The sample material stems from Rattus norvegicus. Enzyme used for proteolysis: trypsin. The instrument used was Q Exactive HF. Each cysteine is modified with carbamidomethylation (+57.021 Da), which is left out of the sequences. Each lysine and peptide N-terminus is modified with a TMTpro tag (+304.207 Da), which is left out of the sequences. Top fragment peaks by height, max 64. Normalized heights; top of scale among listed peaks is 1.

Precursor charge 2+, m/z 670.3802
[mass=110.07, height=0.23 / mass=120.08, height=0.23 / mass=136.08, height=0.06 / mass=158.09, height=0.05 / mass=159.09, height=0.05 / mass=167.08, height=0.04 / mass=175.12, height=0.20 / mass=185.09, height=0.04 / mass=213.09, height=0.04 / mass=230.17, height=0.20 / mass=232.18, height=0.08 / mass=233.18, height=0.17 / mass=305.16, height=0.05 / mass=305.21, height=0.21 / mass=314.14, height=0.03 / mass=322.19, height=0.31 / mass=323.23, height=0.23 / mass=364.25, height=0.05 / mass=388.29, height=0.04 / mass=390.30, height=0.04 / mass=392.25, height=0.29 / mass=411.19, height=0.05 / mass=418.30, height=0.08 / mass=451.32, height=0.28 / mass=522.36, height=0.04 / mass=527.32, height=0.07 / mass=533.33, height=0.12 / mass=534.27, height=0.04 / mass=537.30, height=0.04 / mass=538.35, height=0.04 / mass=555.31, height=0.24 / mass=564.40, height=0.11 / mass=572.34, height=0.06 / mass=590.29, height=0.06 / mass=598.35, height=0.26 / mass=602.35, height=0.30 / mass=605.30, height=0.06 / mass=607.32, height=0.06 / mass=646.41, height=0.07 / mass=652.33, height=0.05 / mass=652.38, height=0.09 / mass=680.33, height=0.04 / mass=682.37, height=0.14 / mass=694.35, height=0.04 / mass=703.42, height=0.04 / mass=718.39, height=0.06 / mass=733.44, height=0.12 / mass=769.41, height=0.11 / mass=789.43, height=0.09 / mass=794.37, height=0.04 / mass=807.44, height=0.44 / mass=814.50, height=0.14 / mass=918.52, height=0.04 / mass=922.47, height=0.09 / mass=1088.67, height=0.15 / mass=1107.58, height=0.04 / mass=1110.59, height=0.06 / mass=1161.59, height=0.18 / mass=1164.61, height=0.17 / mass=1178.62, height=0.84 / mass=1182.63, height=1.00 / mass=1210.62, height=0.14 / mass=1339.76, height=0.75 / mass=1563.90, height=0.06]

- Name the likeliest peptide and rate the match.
  * IDISPSTFR	firm, 99%

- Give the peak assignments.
  175.12 [y1 +R], 322.19 [y2 +F], 607.32 [y5 +PST], 694.35 [y6 +S], 807.44 [y7 +I], 922.47 [y8 +D], 418.30 [b1 +I], 533.33 [b2 +D], 646.41 [b3 +I], 733.44 [b4 +S], 158.09 [y1-NH3], 305.16 [y2-NH3], 590.29 [y5-NH3], 789.43 [y7-H2O], 390.30 [a1], 1339.76 [precursor], 120.08 [immonium F], 305.21 [intact tag]